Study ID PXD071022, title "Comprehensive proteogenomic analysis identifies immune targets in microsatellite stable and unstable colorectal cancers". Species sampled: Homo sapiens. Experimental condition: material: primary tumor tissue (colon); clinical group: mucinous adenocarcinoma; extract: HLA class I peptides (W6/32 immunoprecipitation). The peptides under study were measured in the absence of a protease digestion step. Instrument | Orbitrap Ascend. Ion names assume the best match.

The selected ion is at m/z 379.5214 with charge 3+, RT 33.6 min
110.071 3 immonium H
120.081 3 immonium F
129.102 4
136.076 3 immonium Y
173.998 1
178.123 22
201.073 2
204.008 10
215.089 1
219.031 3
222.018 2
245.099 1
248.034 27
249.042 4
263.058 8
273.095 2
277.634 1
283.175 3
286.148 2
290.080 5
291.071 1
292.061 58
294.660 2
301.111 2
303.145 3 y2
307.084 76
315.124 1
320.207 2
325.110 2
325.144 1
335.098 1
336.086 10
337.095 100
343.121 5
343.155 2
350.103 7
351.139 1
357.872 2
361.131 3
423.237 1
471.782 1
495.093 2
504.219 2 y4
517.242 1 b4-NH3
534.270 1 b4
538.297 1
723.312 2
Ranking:
1. KYNQVNSHF (prob. 0.90)
Mods: none
Formula: C51H73N15O15
Calculated monoisotopic mass: 1135.5411 Da
Precursor mass error: +1.2 ppm
Intensity explained: 4%
Bond coverage: 3 of 8
Taxon: Homo sapiens
Observed mass: 1135.542 Da